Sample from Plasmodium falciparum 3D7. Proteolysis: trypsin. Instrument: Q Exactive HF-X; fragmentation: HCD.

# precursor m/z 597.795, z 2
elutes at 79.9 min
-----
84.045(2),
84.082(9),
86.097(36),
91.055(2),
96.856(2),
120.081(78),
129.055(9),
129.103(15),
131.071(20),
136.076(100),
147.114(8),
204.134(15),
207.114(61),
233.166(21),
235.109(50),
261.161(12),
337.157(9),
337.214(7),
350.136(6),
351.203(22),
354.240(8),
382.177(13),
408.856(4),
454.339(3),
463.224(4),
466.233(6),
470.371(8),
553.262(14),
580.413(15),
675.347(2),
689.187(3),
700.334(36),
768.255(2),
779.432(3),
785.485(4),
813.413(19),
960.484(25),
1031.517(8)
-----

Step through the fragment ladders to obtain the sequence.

For precursor m/z 597.795 and charge 2+: neutral mass 1193.575 Da.

y series, read from the C-terminus, starting from water plus a proton (19.018):
y1 147.114: +128.096 = K
y2 204.134: +57.020 = G
y3 351.203: +147.069 = F
y4 466.233: +115.030 = D
y5 553.262: +87.029 = S
y6 700.334: +147.072 = F
y7 813.413: +113.079 = L/I
y8 960.484: +147.071 = F
y9 1031.517: +71.033 = A
From the end of the y ladder to the whole peptide (MH+): 163.07 = Y

Take a proton (1.007) as the start and read the b series from the N-terminus:
b2 235.109: +234.102 = a mass that would fit A + Y, or F + S, or H + P
b3 382.177: +147.068 = F

Sequence matched: YAFLFSDFGK (theoretical mass 1193.576 Da). Telling L from I takes more than these masses.

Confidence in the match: 99%
Interpreted peaks: 136.076 imm Y, 120.081 imm F, 207.114 a(2), 235.109 b(2), 86.097 imm L/I, 700.334 y(6), 960.484 y(8), 351.203 y(3), 233.166 int(FL-CO), 813.413 y(7), 204.134 y(2), 129.103 y(1)-H2O, 553.262 y(5), 382.177 b(3), 261.161 int(FL), 84.082 imm K-NH3, 147.114 y(1), 1031.517 y(9), 466.233 y(4), 350.136 int(FSD)